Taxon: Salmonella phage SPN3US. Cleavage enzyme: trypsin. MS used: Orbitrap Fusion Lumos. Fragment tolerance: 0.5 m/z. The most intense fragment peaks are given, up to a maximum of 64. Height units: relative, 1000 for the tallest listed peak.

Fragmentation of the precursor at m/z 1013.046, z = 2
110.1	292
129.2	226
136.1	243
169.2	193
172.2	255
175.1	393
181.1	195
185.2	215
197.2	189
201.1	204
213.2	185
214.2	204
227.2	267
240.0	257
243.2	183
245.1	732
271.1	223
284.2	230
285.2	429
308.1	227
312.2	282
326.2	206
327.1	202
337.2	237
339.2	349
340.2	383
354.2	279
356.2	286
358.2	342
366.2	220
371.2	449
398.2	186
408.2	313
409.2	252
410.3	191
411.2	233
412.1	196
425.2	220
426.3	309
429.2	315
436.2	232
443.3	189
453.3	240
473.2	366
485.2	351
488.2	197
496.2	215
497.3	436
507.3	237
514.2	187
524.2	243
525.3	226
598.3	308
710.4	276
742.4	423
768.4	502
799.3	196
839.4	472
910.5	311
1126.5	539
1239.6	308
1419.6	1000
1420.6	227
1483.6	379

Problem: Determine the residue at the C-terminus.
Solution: Arginine, R.

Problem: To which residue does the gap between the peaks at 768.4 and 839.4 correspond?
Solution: Gap: 71.0 | Match: alanine (A) | Residue mass: 71.0

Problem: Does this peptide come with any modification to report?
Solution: Yes. What should be reported: oxidation on M8.

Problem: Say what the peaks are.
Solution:
175.1  y1
240.0  b3-H2O
354.2  y3-NH3 or b4-H2O
371.2  y3
411.2  b5-H2O
429.2  b5
485.2  y4
514.2  a6
524.2  b6-H2O
598.3  y5
742.4  y14++
768.4  y7
839.4  y8
910.5  y9
1126.5  y11
1239.6  y12
1483.6  y14

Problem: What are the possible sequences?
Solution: {"ASVNGLPM[Oxidation]IDTAAGLLNPVR": "99%"}

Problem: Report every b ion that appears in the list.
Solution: b5.

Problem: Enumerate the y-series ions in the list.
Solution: y1, y3, y4, y5, y7, y8, y9, y11, y12 and y14.